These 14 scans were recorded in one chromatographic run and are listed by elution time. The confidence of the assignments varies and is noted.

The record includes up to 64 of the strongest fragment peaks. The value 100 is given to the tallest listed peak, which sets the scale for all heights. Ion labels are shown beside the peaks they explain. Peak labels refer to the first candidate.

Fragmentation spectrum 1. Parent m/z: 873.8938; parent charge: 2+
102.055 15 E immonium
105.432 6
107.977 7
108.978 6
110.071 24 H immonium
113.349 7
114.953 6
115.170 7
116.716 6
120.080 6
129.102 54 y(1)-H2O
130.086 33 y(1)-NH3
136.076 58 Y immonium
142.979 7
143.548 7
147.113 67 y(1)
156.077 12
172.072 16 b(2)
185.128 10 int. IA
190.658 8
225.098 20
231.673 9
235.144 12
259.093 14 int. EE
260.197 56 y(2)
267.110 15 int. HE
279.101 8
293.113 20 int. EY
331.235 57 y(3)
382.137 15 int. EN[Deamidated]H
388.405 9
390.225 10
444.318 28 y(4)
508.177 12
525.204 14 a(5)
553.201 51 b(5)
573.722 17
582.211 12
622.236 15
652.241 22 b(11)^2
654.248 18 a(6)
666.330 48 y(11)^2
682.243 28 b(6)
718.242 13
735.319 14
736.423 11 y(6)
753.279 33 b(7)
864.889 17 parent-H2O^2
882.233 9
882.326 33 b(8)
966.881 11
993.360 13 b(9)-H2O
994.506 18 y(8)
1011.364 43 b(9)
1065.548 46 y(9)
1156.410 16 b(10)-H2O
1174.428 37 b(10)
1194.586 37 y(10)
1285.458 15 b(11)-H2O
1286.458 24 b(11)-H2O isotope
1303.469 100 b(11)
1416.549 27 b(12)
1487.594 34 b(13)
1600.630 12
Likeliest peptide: GNEN[Deamidated]HEAEEYEIALK
Reliability: 0.90
Monoisotopic mass: 1745.7744 Da | Neutral mass: 1745.773 Da | Residues whose order the peaks leave open: G1-N2, E3-N4

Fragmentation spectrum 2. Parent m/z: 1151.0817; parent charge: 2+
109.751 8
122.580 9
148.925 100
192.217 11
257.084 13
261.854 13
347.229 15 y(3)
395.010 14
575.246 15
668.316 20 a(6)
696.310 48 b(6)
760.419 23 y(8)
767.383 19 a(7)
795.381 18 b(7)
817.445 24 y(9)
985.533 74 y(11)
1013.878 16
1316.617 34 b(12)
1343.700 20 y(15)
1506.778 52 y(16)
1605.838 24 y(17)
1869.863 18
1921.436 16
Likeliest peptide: IDAGW[Oxidation]HVYSTGLPAGGPTSASIK
Reliability: 0.35
Competing matches: anything else 0.65
Neutral mass: 2300.149 Da

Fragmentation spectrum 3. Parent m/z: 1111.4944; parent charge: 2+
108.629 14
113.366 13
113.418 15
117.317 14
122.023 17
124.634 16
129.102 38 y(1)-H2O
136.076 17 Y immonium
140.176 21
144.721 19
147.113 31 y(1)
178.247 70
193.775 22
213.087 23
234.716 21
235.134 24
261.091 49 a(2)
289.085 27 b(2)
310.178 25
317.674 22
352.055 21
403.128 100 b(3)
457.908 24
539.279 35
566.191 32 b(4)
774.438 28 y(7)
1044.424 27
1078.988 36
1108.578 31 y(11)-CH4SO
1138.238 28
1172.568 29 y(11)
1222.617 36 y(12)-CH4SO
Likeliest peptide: [Acetyl]-DMNYQEINGM[Oxidation]GHNLGETLK
Reliability: 0.35
Competing matches: anything else 0.65
Neutral mass: 2220.974 Da

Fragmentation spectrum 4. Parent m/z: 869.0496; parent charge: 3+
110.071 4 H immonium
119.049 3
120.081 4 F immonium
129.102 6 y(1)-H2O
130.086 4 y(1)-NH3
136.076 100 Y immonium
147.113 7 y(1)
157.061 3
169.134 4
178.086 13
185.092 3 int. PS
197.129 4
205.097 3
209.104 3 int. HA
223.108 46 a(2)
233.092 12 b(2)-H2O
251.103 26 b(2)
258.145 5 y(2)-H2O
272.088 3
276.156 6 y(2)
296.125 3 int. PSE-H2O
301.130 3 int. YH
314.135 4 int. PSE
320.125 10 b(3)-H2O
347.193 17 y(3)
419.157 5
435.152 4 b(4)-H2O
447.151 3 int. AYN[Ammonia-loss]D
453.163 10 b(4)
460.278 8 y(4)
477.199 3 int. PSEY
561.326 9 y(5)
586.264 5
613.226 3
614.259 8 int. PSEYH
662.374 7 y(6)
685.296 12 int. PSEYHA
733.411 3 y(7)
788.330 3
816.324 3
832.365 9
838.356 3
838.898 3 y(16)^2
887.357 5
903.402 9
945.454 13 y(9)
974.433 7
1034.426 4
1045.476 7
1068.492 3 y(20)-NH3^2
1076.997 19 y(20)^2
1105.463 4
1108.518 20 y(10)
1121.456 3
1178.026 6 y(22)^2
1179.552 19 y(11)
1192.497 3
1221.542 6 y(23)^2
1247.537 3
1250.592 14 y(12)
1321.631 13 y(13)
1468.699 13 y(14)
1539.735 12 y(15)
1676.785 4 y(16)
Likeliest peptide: YSSDPSEYHAFAAAYN[Ammonia-loss]DATTIAEK
Reliability: 0.75
Competing matches: anything else 0.25
Neutral mass: 2604.127 Da

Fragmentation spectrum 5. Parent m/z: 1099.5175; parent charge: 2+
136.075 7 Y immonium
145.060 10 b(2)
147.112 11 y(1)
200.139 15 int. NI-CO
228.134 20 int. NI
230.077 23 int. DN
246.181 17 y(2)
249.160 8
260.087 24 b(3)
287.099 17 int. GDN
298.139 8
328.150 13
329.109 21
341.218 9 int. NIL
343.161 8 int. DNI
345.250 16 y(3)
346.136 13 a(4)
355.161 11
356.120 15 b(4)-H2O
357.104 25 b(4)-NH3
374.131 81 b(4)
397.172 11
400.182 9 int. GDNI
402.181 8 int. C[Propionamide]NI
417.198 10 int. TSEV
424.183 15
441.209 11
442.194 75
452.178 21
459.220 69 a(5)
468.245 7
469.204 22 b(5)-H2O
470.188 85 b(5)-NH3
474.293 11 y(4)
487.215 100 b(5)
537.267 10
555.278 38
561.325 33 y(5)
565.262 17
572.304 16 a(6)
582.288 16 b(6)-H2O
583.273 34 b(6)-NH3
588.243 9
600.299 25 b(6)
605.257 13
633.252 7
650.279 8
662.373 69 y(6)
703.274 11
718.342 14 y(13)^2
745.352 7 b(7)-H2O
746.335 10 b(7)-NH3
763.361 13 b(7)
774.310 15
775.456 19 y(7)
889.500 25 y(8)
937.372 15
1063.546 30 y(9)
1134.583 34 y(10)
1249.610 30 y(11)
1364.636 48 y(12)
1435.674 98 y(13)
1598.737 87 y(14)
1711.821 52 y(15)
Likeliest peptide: SGDNILYADDAC[Propionamide]NITSEVVK
Reliability: 0.90
Monoisotopic mass: 2197.0209 Da | Neutral mass: 2197.020 Da | Residues whose order the peaks leave open: S1-G2

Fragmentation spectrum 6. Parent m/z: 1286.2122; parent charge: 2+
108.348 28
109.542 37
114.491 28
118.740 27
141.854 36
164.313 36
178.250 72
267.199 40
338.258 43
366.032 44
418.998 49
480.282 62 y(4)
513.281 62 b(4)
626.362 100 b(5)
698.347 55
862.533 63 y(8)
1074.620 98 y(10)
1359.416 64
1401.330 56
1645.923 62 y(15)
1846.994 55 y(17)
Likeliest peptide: YIVHLVSNNKN[Deamidated]TLPDLAVVYGLK
Reliability: 0.35
Competing matches: YIVHLVSN[Deamidated]NKNTLPDLAVVYGLK 0.30; YIVHLVSNN[Deamidated]KNTLPDLAVVYGLK 0.25
From protein: RagB/SusD family nutrient uptake outer membrane protein (CUB97_06185, A0A2M8M9H4) | Neutral mass: 2570.410 Da

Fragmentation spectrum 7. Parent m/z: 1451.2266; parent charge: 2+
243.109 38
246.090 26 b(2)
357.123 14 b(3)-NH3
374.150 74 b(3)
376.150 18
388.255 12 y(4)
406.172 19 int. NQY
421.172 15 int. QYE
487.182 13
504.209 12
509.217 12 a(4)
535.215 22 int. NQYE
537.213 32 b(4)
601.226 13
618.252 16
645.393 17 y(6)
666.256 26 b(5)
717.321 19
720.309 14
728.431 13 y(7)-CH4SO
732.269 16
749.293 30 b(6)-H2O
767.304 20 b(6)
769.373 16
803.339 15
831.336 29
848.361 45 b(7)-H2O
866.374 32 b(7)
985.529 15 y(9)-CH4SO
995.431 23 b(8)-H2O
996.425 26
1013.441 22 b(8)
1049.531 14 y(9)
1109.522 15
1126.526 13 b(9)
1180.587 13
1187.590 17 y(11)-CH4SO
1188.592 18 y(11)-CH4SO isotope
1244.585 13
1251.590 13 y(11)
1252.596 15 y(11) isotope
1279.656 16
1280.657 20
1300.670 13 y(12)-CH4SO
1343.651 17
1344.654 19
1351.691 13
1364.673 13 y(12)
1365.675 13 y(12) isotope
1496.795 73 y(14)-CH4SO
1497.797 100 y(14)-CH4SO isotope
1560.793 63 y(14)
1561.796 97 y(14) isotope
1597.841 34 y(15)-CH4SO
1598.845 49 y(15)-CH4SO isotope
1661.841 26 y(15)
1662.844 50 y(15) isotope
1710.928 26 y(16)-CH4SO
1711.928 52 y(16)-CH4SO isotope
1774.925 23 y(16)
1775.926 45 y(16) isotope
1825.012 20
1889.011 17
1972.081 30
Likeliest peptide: MNQYETVFILTPVLSDEQM[Oxidation]KEAVAK isolated at M+1
Reliability: 0.99
Monoisotopic mass: 2899.4347 Da | From protein: Small ribosomal subunit protein bS6 (rpsF, A0A0H5BL28) | Neutral mass: 2900.439 Da (M+1 peak) | Residues whose order the peaks leave open: M1-N2, P12-V13, S15-D16, E17-M19, K20-E21, A22-K25

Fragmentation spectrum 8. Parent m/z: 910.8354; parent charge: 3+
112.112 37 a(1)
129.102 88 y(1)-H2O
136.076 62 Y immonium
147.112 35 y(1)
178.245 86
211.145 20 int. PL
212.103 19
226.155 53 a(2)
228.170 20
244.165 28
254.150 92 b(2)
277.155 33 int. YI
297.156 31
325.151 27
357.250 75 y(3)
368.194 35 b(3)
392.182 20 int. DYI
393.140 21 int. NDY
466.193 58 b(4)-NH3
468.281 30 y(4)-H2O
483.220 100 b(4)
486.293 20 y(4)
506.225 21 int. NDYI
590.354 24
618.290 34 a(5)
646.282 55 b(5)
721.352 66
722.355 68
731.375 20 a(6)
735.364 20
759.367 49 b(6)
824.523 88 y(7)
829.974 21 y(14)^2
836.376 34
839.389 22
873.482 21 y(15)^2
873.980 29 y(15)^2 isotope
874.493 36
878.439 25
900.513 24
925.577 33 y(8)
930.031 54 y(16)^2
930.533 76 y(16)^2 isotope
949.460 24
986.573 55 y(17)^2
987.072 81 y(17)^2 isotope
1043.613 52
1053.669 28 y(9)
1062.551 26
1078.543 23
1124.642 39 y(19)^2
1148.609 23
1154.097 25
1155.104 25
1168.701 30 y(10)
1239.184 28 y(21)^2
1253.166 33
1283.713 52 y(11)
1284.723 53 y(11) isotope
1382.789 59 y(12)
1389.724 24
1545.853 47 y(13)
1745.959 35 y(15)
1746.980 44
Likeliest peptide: [Delta:H(2)C(2)]-LNNDYILISLYVDDKTPLKEPIK
Reliability: 0.80
Competing matches: anything else 0.20
Neutral mass: 2729.484 Da

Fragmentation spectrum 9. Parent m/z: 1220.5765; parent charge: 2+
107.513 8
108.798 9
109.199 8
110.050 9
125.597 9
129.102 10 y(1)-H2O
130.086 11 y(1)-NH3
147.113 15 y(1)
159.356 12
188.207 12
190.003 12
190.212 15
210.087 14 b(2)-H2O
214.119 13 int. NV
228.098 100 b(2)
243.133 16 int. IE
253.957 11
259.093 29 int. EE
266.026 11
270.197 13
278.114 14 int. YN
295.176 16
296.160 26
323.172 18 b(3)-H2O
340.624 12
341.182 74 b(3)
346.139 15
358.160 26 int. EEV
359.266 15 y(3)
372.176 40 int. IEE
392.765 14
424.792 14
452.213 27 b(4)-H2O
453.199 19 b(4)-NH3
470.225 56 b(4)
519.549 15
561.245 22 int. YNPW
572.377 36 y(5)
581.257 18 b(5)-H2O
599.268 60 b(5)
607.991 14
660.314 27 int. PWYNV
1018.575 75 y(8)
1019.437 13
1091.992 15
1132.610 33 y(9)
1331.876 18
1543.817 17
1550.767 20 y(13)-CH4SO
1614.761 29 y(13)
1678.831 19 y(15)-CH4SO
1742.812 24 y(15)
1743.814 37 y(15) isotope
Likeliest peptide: [Acetyl]-ANIEEVGAGDM[Oxidation]YNPWYNVLVK
Reliability: 0.60
Competing matches: anything else 0.40
Neutral mass: 2439.138 Da

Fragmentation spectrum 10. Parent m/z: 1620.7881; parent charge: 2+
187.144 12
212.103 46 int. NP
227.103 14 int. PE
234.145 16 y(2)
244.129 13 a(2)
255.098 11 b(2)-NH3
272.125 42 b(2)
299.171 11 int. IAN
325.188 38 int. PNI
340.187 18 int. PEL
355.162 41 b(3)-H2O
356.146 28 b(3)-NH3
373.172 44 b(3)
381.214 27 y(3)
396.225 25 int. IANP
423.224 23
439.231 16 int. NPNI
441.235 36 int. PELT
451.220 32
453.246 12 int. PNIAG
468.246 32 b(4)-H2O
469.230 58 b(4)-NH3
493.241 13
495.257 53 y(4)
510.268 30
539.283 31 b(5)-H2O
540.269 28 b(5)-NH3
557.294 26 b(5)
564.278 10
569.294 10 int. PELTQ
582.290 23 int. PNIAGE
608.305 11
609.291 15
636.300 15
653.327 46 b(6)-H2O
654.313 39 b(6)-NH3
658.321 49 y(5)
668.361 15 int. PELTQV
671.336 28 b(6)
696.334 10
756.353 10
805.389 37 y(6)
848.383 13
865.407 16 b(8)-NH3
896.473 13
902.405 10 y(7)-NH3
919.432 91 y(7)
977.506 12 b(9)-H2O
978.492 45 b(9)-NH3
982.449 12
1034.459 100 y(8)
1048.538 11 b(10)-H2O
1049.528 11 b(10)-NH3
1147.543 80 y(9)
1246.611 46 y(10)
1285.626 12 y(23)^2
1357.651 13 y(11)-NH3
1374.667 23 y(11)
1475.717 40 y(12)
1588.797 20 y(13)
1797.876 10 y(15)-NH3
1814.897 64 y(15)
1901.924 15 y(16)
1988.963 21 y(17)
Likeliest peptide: QE[Methyl]TIANPNIAGESSPELTQVIDNFYNFSK
Reliability: 0.85
Competing matches: anything else 0.15
Monoisotopic mass: 3239.5623 Da | Neutral mass: 3239.562 Da | Residues whose order the peaks leave open: Q1-E2, I4-A5, P7-E12, P15-E16, S28-K29

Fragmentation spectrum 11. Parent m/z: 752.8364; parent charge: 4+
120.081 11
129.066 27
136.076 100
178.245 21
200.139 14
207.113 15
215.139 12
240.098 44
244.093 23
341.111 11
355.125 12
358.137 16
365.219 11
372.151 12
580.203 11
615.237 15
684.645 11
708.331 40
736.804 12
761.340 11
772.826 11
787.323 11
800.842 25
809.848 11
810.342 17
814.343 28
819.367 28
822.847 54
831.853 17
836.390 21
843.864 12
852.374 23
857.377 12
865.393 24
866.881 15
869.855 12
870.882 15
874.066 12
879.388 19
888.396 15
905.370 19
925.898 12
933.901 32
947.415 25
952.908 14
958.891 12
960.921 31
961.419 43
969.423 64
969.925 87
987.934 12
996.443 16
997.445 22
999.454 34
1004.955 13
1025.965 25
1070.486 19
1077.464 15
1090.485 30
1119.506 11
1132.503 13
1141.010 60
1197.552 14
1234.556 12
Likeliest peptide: unassigned
Neutral mass: 3007.316 Da

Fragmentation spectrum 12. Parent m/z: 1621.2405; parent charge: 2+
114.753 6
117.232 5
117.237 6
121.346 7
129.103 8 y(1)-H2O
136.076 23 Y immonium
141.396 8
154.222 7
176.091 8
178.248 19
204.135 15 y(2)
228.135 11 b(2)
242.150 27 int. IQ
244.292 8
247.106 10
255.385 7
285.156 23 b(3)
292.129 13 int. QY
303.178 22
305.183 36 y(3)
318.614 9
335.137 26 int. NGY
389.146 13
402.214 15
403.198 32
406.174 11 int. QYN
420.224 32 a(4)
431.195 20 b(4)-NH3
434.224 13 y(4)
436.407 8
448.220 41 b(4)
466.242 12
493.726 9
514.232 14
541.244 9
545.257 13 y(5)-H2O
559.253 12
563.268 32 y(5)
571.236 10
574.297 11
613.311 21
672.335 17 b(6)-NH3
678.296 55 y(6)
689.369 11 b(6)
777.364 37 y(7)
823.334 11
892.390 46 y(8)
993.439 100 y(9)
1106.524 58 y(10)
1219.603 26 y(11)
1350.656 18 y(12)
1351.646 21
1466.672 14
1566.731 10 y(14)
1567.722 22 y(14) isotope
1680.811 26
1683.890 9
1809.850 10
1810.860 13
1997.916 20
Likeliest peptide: LNGYIQYNYDGMELTDMLITDVDEETGK isolated at M+1
Reliability: 0.98
Monoisotopic mass: 3239.4526 Da | From protein: Uncharacterized protein (CTM46_04625, A0A2D3LJS8) | Neutral mass: 3240.466 Da (M+1 peak) | Residues whose order the peaks leave open: L1-N2, I5-Q6, Y7-L14, T15-D16, G27-K28

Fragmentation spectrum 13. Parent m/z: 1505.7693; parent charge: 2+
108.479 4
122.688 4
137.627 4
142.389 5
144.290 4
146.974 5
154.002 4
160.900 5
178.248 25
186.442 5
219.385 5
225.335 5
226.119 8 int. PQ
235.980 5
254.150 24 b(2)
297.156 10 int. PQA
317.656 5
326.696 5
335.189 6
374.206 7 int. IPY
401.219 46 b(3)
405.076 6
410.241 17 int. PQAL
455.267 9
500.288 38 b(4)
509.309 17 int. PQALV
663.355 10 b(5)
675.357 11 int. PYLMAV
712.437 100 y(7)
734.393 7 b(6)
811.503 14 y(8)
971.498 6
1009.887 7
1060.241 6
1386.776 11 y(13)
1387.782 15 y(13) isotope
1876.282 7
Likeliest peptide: [Delta:H(2)C(2)]-LNFVYADETFNGNIPYLMAVPQALVGK
Reliability: 0.40
Competing matches: anything else 0.60
Neutral mass: 3009.524 Da

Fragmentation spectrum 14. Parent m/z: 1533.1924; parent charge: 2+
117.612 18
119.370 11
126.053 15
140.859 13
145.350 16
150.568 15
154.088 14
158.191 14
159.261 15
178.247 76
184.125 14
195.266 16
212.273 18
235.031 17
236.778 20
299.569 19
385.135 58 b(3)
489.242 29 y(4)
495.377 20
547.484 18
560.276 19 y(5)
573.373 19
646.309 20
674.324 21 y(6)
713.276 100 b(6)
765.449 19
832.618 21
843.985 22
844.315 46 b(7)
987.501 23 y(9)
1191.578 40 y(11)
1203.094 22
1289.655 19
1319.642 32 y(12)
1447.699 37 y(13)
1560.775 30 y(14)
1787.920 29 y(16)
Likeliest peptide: [Delta:H(2)C(2)]-DNEVNDMMATMNLIQQGFAEINAAENR
Reliability: 0.40
Competing matches: anything else 0.60
Neutral mass: 3064.370 Da

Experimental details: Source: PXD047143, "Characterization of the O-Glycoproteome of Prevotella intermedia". The biological material was derived from Prevotella intermedia ATCC 25611 = DSM 20706. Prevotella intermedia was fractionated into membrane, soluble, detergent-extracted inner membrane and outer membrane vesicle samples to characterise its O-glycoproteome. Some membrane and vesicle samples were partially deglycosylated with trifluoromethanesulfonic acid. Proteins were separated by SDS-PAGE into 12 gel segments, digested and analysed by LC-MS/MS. Sample details: strain: ATCC 25611. Protease: trypsin. The measurements were made on Orbitrap Fusion Lumos.